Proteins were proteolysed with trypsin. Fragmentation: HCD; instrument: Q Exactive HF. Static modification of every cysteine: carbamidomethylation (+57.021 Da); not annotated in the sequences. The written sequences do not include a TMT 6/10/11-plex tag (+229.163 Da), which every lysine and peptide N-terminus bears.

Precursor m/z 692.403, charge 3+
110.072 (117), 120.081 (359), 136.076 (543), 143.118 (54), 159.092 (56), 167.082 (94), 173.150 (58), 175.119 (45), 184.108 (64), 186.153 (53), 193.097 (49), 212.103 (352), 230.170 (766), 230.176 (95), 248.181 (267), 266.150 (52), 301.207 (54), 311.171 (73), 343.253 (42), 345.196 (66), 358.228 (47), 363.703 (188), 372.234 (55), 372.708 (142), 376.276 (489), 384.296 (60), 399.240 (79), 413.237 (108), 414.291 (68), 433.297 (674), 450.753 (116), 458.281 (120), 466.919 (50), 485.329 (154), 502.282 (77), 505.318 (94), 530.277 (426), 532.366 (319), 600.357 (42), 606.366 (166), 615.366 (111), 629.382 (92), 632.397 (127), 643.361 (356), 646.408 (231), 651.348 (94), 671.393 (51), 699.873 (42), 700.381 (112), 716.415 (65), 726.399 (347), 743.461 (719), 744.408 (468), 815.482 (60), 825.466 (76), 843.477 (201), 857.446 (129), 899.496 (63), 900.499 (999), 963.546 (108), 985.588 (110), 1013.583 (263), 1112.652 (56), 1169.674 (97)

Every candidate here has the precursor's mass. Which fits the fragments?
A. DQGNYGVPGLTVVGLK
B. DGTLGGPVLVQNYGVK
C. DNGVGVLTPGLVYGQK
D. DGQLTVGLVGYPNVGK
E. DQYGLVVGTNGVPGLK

The answer is D. b and y ions with a match: 3 for A, 3 for B, 2 for C, 16 for D and 2 for E.

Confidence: 0.99
Ion assignments:
m/z 136.076: Y immonium
m/z 184.108: int. PN-CO
m/z 212.103: int. PN
m/z 230.170: intact tag
m/z 311.171: int. PNV
m/z 345.196: b1
m/z 372.234: y5++
m/z 376.276: y1
m/z 433.297: y2
m/z 502.282: a3
m/z 530.277: b3
m/z 532.366: y3
m/z 615.366: a4
m/z 629.382: y4-NH3
m/z 643.361: b4
m/z 646.408: y4
m/z 716.415: a5
m/z 726.399: b5-H2O
m/z 743.461: y5
m/z 744.408: b5
m/z 815.482: a6
m/z 825.466: b6-H2O
m/z 843.477: b6
m/z 900.499: b7
m/z 963.546: y7
m/z 985.588: a8
m/z 1013.583: b8
m/z 1112.652: b9
m/z 1169.674: b10